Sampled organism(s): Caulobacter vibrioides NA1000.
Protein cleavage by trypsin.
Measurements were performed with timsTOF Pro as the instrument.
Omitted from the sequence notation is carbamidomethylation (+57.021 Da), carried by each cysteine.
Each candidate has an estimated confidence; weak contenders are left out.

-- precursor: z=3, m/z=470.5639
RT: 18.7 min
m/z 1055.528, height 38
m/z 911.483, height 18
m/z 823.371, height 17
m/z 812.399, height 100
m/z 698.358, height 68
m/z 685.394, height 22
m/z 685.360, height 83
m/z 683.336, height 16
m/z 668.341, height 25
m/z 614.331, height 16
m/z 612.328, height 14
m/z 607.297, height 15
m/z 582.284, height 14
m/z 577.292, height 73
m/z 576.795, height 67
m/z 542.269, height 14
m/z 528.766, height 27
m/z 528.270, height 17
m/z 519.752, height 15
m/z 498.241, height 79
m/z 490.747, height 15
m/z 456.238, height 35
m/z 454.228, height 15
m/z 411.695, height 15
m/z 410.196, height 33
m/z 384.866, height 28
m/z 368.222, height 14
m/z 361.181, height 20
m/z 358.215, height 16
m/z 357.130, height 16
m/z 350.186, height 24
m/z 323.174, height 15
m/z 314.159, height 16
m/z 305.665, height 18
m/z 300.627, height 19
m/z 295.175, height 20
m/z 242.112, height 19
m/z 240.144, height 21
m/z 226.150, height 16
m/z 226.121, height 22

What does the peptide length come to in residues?
14 residues long.

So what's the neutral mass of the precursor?
1408.670 Da, which is the difference m/z − 1.00728 multiplied by 3.

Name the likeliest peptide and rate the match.
AADPGSVNSLHADR
Assignment confidence: 99%
Also possible: -

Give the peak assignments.
242.112 → internal-PGS
361.181 → y_3
384.866 → y_11(3+)
456.238 → y_8(2+)
490.747 → y_9-18(2+)
498.241 → y_4
519.752 → y_10-17(2+)
528.270 → y_10(2+)
576.795 → y_11(2+)
577.292 → y_11(2+) 13C
698.358 → y_6
812.399 → y_7
911.483 → y_8
1055.528 → y_10